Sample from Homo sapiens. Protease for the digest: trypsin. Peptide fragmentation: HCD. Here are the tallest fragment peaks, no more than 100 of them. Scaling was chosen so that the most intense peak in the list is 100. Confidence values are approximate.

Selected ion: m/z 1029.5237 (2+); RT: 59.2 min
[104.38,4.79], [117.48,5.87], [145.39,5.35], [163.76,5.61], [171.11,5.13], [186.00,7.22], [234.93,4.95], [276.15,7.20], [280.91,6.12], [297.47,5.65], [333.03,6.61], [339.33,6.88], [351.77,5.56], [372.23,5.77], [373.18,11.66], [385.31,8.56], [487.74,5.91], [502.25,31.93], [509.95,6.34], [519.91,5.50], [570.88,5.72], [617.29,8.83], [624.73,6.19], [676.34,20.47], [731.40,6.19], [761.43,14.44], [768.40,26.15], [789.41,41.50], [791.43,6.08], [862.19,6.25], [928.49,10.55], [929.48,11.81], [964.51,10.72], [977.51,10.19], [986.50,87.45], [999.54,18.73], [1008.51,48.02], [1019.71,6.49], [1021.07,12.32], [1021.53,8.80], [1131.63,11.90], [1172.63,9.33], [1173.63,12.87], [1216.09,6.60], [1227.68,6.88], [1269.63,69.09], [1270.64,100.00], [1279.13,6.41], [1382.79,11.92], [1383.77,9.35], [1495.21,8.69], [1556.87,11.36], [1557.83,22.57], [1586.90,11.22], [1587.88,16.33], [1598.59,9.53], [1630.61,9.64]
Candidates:
1) [Acetyl]-KSDVGFLPPFPTLDPEEK, fairly high
Calculated mass: 2057.0357 Da | Precursor mass error: -1.4 ppm | Bonds covered: 7 of 17 | Organism: Homo sapiens | Measured neutral mass: 2057.033 Da
Ion assignments: 276.15 y2, 502.25 y4, 617.29 y5, 1269.63 y11, 171.11 b1, 373.18 b3, 676.34 b6, 789.41 b7, 1270.64 y11 iso1